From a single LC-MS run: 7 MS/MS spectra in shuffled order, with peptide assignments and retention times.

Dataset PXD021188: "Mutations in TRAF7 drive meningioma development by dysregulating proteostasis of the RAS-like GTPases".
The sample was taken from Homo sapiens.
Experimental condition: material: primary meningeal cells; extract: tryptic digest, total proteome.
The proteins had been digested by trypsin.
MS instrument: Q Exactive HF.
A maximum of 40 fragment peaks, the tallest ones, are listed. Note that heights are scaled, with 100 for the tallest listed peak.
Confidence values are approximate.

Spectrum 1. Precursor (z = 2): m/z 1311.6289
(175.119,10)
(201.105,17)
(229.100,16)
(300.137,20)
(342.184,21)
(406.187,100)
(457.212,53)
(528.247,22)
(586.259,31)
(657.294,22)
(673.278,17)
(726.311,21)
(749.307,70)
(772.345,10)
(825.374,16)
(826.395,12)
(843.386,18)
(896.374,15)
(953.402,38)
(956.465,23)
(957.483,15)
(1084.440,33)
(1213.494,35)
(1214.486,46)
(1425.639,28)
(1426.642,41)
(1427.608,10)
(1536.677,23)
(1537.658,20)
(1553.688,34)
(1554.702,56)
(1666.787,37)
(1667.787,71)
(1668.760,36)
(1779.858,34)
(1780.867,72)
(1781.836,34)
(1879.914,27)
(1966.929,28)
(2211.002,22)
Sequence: APMLDESVIIQLVEMGFPMDAC[Carbamidomethyl]R
Confidence in the match: 0.99
Assigned peaks:
175.12	y1
201.11	internal-PM-CO
229.10	internal-PM
300.14	b3
342.18	internal-PML
406.19	y3
457.21	internal-PMLD
528.25	b5
657.29	b6
726.31	b7-H2O
749.31	y6
825.37	b8-H2O
843.39	b8
896.37	y7
953.40	y8
956.47	b9
1084.44	y9
1213.49	y10
1425.64	y12
1426.64	y12+i
1536.68	y13-NH3
1553.69	y13
1554.70	y13+i
1666.79	y14
1667.79	y14+i
1779.86	y15
RT: 148.1 min

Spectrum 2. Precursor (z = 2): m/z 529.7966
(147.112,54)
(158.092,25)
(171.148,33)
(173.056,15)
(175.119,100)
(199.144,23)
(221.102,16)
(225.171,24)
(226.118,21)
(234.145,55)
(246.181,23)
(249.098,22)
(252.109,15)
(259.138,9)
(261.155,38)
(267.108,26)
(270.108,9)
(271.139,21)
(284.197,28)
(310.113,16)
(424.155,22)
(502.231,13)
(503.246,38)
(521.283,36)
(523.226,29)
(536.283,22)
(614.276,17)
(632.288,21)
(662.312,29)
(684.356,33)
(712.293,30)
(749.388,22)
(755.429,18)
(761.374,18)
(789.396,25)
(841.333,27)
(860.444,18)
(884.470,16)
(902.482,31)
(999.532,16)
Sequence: RIWNNVTR
Confidence in the match: 0.99
Assigned peaks:
158.09	y1-NH3
175.12	y1
259.14	y2-NH3
521.28	precursor-NH3²⁺
684.36	b5
789.40	y6
884.47	b7
902.48	y7
RT: 47.1 min

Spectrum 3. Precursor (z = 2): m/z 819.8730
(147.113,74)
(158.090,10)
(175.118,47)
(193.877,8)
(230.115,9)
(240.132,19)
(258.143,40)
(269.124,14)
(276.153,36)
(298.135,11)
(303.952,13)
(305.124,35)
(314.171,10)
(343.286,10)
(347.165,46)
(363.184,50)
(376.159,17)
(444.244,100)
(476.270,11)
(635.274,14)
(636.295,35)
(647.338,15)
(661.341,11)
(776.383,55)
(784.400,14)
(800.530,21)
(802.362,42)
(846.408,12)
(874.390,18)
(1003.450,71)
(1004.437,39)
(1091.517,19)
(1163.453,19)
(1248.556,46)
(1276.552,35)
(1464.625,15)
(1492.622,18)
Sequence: FEDRSPAAEC[Carbamidomethyl]LSEK
Confidence in the match: 0.99
Assigned peaks:
147.11	y1
240.13	internal-PAA
258.14	y2-H2O
276.15	y2
363.18	y3
476.27	y4
635.27	b5
636.30	y5
846.41	a8
874.39	b8
1003.45	b9
1091.52	y10
1163.45	b10
1248.56	a11
1276.55	b11
1464.63	a13
1492.62	b13
RT: 56.2 min

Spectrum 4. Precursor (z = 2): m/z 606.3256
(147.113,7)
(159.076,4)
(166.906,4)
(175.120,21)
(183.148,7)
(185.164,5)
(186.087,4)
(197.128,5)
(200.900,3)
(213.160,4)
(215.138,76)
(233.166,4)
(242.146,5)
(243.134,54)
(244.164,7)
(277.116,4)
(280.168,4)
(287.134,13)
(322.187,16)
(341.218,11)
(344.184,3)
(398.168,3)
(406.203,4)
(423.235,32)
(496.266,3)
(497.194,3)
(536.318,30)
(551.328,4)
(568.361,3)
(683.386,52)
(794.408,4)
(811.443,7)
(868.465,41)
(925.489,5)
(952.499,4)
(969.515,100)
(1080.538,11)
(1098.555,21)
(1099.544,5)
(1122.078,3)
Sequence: LETGQFLTFR
Confidence in the match: 0.99
Assigned peaks:
159.08	internal-TG
175.12	y1
186.09	internal-GQ
215.14	a2
243.13	b2
287.13	internal-TGQ
322.19	y2
344.18	b3
423.24	y3
536.32	y4
683.39	y5
811.44	y6
868.47	y7
969.52	y8
1080.54	y9-H2O
1098.56	y9
RT: 103.6 min

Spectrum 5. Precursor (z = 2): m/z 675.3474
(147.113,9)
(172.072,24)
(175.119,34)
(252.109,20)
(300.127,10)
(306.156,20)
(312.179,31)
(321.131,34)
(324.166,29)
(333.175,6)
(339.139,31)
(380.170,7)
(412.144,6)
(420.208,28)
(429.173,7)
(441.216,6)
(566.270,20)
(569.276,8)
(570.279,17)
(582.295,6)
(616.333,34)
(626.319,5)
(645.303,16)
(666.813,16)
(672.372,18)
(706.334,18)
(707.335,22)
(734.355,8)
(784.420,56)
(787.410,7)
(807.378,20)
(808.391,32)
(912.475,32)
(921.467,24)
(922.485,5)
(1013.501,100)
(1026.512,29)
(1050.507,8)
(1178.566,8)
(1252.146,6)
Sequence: SVHNGAPAPVSGEK
Confidence in the match: 0.99
Assigned peaks:
147.11	y1
306.16	b3-H2O
324.17	b3
333.18	y3
380.17	internal-HNGA
420.21	y4
566.27	b6
582.30	y12²⁺
616.33	y6
645.30	b7-H2O
734.36	b8
784.42	y8
912.48	y10
1026.51	y11
RT: 37.1 min

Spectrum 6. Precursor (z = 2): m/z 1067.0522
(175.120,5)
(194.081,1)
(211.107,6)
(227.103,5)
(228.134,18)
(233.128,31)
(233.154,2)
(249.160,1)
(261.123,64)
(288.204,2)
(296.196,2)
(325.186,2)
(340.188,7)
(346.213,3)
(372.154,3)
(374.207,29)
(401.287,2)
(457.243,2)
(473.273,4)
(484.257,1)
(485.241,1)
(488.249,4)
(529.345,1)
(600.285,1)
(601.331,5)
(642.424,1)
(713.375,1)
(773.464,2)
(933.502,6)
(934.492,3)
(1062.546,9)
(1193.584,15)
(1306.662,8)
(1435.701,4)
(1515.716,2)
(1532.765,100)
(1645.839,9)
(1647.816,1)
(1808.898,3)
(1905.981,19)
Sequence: VQPYLPELMEC[Carbamidomethyl]MLQLLR
Confidence in the match: 0.99
Assigned peaks:
175.12	y1
211.11	b2-NH3
227.10	internal-PE
228.13	b2
233.13	internal-PY-CO
261.12	internal-PY
288.20	y2
325.19	b3
340.19	internal-LPE
374.21	internal-PYL
401.29	y3
488.25	b4
529.35	y4
601.33	b5
642.42	y5
773.46	y6
933.50	y7
1062.55	y8
1193.58	y9
1306.66	y10
1435.70	y11
1515.72	y12-NH3
1532.77	y12
1645.84	y13
1808.90	y14
1905.98	y15
RT: 152.7 min

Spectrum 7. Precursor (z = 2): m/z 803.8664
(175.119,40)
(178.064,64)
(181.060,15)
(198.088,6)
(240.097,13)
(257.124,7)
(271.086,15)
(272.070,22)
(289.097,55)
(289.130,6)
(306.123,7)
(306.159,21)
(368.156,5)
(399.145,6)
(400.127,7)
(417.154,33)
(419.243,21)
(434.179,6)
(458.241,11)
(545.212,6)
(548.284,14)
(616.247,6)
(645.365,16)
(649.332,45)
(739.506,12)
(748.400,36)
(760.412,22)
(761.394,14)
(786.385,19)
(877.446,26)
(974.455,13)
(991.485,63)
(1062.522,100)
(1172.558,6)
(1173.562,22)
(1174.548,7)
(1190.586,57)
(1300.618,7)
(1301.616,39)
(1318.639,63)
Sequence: C[Carbamidomethyl]QQQANEVTEIMR
Confidence in the match: 0.99
Assigned peaks:
175.12	y1
257.12	internal-QQ
271.09	b2-H2O
272.07	b2-NH3
289.10	b2
289.13	y2-NH3
306.16	y2
399.15	b3-H2O
400.13	b3-NH3
417.15	b3
419.24	y3
545.21	b4
548.28	y4
616.25	b5
649.33	y5
748.40	y6
877.45	y7
974.46	y8-NH3
991.49	y8
1062.52	y9
1173.56	y10-NH3
1190.59	y10
1300.62	y11-H2O
1301.62	y11-NH3
1318.64	y11
RT: 74.9 min